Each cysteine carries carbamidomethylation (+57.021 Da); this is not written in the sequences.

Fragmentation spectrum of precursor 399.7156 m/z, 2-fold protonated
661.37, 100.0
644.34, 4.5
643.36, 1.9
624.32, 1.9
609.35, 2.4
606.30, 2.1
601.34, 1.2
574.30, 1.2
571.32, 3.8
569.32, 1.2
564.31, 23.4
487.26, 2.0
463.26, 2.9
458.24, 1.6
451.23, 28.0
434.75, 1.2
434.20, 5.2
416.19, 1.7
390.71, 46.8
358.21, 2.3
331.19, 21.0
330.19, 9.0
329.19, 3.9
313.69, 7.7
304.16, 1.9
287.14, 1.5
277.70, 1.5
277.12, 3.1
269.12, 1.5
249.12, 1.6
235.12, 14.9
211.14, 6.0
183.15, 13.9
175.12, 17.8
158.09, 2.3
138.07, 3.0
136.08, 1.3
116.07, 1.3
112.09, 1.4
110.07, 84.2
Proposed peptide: HPIFER
Est. probability: 85%
Competing matches: HPLFER, 15%
The I/L forms fit the peaks equally well.
PTMs: none; Elemental formula: C37H55N11O9; Precursor error: -2.2 ppm; Bonds covered: 5 of 5; Residues the ladder does not order: none
Peak annotations (best match): [(175.12, "y1"), (304.16, "y2"), (451.23, "y3"), (564.31, "y4"), (661.37, "y5"), (331.19, "y5(2+)"), (235.12, "b2"), (624.32, "b5"), (158.09, "y1-NH3"), (287.14, "y2-NH3"), (434.20, "y3-NH3"), (643.36, "y5-H2O"), (644.34, "y5-NH3"), (330.19, "b3-H2O"), (606.30, "b5-H2O"), (390.71, "precursor-H2O(2+)"), (183.15, "int PI-CO"), (211.14, "int PI"), (249.12, "int FE-CO"), (277.12, "int FE"), (358.21, "int PIF"), (487.26, "int PIFE"), (110.07, "immonium H"), (112.09, "immonium R-NH3")]

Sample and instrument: Sample origin: Homo sapiens. Proteins were subjected to digestion with trypsin. The technique used to fragment the peptides was HCD.